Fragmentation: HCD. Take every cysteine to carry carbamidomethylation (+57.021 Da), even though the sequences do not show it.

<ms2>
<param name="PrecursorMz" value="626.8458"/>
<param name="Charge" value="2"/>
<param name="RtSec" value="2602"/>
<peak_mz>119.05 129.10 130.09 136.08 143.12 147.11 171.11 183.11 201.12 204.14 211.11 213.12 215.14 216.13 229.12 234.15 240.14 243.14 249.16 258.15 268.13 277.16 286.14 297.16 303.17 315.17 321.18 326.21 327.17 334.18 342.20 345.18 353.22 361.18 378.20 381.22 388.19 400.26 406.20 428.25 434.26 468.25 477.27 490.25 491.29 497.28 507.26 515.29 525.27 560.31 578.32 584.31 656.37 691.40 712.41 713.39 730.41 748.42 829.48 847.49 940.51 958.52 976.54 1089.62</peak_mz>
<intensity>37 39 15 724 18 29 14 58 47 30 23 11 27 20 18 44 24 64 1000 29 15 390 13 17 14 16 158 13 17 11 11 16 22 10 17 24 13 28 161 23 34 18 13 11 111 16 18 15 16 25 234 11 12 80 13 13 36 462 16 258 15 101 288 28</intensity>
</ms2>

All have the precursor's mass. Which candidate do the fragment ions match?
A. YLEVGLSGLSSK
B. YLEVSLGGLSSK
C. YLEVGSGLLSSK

A: YLEVGLSGLSSK. The b and y ions that match come to 13 for A, 11 for B and 11 for C.

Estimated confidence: firm
Annotated peaks: 147.11 (y1); 234.15 (y2); 321.18 (y3); 434.26 (y4); 491.29 (y5); 578.32 (y6); 691.40 (y7); 748.42 (y8); 847.49 (y9); 976.54 (y10); 1089.62 (y11); 277.16 (b2); 406.20 (b3); 129.10 (y1-H2O); 130.09 (y1-NH3); 216.13 (y2-H2O); 303.17 (y3-H2O); 560.31 (y6-H2O); 730.41 (y8-H2O); 829.48 (y9-H2O); 958.52 (y10-H2O); 388.19 (b3-H2O); 249.16 (a2); 378.20 (a3); 143.12 (internal GL-CO); 171.11 (internal GL); 183.11 (internal LS-H2O); 201.12 (internal LS); 211.11 (internal EV-H2O); 215.14 (internal LE-CO); 229.12 (internal EV); 240.14 (internal GLS-H2O); 243.14 (internal LE); 258.15 (internal GLS); 268.13 (internal EVG-H2O); 286.14 (internal EVG); 315.17 (internal GLSG); 342.20 (internal LEV); 345.18 (internal SGLS); 136.08 (imm Y)